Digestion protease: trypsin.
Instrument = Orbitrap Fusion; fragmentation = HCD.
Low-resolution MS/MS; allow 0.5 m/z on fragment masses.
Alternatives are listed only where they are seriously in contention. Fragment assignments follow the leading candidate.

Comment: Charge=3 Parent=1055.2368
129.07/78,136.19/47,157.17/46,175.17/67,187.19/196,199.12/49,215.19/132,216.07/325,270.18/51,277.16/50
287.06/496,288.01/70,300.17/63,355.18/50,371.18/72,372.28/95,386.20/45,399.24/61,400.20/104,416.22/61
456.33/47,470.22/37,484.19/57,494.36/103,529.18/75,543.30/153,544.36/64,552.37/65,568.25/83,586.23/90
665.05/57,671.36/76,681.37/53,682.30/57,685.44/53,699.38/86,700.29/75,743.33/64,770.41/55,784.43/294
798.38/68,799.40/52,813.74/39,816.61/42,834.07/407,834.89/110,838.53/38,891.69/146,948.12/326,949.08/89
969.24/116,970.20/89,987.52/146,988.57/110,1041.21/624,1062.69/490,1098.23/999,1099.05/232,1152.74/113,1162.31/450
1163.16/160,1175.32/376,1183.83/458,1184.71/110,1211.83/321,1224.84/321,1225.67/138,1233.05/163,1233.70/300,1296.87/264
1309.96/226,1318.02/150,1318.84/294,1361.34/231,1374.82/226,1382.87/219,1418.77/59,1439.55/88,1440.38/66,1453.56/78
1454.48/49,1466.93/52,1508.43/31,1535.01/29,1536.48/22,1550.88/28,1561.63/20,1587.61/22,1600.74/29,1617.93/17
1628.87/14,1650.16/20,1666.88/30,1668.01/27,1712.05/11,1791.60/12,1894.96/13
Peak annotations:
* 175.17 = y(1)+ +R
* 543.30 = y(4)+ +VLR
* 386.20 = y(6)++ +ID
* 987.52 = y(8)+ +SE
* 494.36 = y(8)++
* 784.43 = y(14)++
* 1666.88 = y(15)+ +V
* 834.07 = y(15)++
* 891.69 = y(16)++ +D
* 1894.96 = y(17)+ +I
* 948.12 = y(17)++
* 1062.69 = y(19)++ +ND
* 1098.23 = y(20)++ +A
* 1183.83 = y(21)++ +K(carb)
* 1233.05 = y(22)++ +V
* 1318.02 = y(24)++ +GL
* 1439.55 = y(26)++ +IE
* 216.07 = b(2)+ +SQ
* 287.06 = b(3)+ +A
* 400.20 = b(4)+ +I
* 529.18 = b(5)+ +E
* 586.23 = b(6)+ +G
* 699.38 = b(7)+ +L
* 798.38 = b(8)+ +V
* 1550.88 = y(14)-NH3+
* 199.12 = b(2)-NH3+
* 270.18 = b(3)-NH3+
* 568.25 = b(6)-H2O+
* 681.37 = b(7)-H2O+
* 682.30 = b(7)-NH3+
* 838.53 = b(16)-H2O++
* 372.28 = a(4)+
* 770.41 = a(8)+
* 1382.87 = y(25)++ or b(13)+
* 544.36 = y(4)+ 13C
* 988.57 = y(8)+ 13C
* 1668.01 = y(15)+ 13C
Suggested sequence: SQAIEGLVK(carb)ANDIDVPAALIDSEIDVLRR
Confidence in the match: 0.90
Formula: C136H231N39O47 | Theoretical neutral mass: 3162.6885 Da | Matched intensity: 47% | Bonds covered: 17 of 28 | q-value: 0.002 | Observed mass: 3162.689 Da